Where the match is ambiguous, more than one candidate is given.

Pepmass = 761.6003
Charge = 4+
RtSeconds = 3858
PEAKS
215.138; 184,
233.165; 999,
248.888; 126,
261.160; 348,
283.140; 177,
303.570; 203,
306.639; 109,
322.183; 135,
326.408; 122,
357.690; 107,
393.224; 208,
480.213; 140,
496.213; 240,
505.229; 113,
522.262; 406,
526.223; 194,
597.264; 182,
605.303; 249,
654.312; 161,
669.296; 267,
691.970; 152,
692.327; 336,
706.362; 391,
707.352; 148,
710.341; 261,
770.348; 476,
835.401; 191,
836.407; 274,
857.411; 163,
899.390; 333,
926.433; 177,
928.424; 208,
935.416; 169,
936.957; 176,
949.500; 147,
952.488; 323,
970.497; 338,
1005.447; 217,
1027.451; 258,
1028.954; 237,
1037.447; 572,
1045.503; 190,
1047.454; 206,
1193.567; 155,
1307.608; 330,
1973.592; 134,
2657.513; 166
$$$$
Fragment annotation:
m/z 233.17: a2
m/z 1037.45: y17++
m/z 770.35: y6
m/z 522.26: y4
m/z 261.16: b2
m/z 970.50: b9
m/z 899.39: y7
m/z 952.49: b9-H2O
m/z 669.30: y5
m/z 1027.45: y8
m/z 605.30: y5-CH4SO
m/z 1028.95: y17-NH3++
m/z 1005.45: y17-CH4SO++
m/z 393.22: y3
m/z 928.42: y24+++
m/z 526.22: PGQQD internal
m/z 215.14: TI internal
m/z 926.43: b17-H2O++
m/z 283.14: PGQ internal
m/z 857.41: b8
m/z 691.97: y17+++
m/z 322.18: y2
m/z 505.23: y8-H2O++
Top hit: FLSN[Deamidated]GHVTIPGQQDKDMFQETM[Oxidation]EAFR
Confidence in the match: more likely than not, 80%

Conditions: Organism of origin: Bos taurus. Recorded for this sample: strain: German Holstein; material: kidney cortex and medulla; medium: total mixed ration, 15% crude protein. Proteins were proteolysed with trypsin. Instrument = Q Exactive HF.